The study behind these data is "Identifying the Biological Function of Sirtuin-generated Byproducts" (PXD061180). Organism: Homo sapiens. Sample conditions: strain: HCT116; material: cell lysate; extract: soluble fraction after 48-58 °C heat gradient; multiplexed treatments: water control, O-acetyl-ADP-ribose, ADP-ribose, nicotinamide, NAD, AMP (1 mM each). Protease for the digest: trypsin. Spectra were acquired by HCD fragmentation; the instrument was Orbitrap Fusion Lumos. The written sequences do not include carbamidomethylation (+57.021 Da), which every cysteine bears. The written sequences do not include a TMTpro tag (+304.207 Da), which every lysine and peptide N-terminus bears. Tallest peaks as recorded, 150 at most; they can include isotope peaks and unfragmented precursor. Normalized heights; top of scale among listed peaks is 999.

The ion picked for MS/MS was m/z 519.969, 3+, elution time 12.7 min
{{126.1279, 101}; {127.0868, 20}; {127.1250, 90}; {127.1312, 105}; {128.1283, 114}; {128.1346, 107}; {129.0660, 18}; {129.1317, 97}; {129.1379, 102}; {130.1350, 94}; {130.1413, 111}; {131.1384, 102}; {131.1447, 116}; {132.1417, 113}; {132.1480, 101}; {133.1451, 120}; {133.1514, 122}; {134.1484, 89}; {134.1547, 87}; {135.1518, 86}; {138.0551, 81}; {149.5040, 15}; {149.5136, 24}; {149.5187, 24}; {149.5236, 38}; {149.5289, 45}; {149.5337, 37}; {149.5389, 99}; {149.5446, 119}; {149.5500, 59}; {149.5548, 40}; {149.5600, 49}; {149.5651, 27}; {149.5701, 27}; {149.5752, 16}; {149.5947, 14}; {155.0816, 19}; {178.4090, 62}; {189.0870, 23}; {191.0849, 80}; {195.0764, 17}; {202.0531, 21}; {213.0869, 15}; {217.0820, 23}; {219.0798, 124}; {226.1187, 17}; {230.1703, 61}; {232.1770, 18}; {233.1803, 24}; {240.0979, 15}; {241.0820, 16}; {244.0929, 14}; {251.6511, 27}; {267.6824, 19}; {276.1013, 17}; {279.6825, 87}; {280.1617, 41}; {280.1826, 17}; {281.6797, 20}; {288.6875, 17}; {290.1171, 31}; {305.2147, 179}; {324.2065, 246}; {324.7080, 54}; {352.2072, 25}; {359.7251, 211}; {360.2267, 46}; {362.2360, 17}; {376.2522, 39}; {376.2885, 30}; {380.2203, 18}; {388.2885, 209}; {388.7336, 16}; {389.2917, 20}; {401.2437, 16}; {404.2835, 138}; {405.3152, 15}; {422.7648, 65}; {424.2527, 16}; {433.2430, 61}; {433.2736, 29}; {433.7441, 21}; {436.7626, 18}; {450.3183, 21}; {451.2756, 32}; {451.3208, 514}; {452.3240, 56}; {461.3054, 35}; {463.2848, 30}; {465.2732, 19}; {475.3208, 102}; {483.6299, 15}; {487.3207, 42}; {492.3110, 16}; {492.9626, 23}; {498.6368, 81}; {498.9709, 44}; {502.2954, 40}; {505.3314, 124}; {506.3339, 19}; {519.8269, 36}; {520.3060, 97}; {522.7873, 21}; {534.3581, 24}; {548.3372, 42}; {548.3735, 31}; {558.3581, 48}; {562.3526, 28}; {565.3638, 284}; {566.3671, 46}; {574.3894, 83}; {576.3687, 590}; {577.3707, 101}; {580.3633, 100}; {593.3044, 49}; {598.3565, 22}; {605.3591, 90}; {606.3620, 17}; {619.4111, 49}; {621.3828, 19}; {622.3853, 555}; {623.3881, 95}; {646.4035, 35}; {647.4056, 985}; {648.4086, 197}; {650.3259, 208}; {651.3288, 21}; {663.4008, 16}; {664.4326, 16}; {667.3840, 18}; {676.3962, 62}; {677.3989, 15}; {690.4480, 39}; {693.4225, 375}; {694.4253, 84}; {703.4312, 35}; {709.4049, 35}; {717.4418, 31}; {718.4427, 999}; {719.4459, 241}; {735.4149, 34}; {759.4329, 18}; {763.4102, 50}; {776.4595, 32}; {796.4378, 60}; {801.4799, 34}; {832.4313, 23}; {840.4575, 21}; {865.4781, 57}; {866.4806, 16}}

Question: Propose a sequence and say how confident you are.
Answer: VTAAAM[+15.9949]AGNK - 0.99

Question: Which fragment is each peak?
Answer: 451.3208 y1; 565.3638 y2; 622.3853 y3; 693.4225 y4; 840.4575 y5; 404.2835 b1; 505.3314 b2; 576.3687 b3; 647.4056 b4; 718.4427 b5; 865.4781 b6; 548.3372 y2-17; 605.3591 y3-17; 676.3962 y4-17; 776.4595 y5-64; 487.3207 b2-18; 558.3581 b3-18; 801.4799 b6-64; 376.2885 a1; 548.3735 a3; 619.4111 a4; 690.4480 a5; 498.6368 precursor-64^3; 129.0660 int AG; 191.0849 int AM[+15.9949]-28; 219.0798 int AM[+15.9949]; 276.1013 int M[+15.9949]AG; 290.1171 int AAM[+15.9949]; 305.2147 tag ion; 126.1279 reporter ion; 127.1250 reporter ion; 127.1312 reporter ion; 128.1283 reporter ion; 128.1346 reporter ion; 129.1317 reporter ion; 129.1379 reporter ion; 130.1350 reporter ion; 130.1413 reporter ion; 131.1384 reporter ion; 131.1447 reporter ion; 132.1417 reporter ion; 132.1480 reporter ion; 133.1451 reporter ion; 133.1514 reporter ion; 134.1484 reporter ion; 134.1547 reporter ion; 135.1518 reporter ion; 452.3240 y1 iso1; 498.9709 precursor-64^3 iso1; 506.3339 b2 iso1; 566.3671 y2 iso1; 577.3707 b3 iso1; 606.3620 y3-17 iso1; 623.3881 y3 iso1; 648.4086 b4 iso1; 677.3989 y4-17 iso1; 694.4253 y4 iso1; 719.4459 b5 iso1; 866.4806 b6 iso1

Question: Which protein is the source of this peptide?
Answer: Nucleoprotein TPR (TPR, P12270), residues 1681 to 1690.

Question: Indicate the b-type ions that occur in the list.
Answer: b1, b2, b3, b4, b5 and b6.

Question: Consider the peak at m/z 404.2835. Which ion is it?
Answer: The peak at m/z 404.2835 belongs to b1, i.e. the first residue (V), charge 1+.

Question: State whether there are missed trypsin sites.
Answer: None present.